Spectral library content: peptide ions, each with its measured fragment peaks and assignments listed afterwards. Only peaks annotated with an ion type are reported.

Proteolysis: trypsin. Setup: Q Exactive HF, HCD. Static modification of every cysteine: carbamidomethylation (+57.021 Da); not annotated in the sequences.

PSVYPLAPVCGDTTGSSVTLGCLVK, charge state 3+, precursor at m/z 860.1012
(185.09, 43) "b2"
(197.13, 36) "int PV"
(266.15, 65) "b3-H2O"
(282.18, 35) "int PLA"
(284.16, 65) "b3"
(419.23, 39) "a4"
(447.23, 41) "b4"
(519.30, 23) "y4"
(576.32, 71) "y5"
(689.41, 37) "y6"
(710.40, 29) "b7-H2O"
(728.40, 100) "b7"
(790.45, 75) "y7"
(889.52, 31) "y8"
(976.56, 31) "y9"
(1120.61, 59) "y11"
(1221.65, 30) "y12"
Reliability: 99%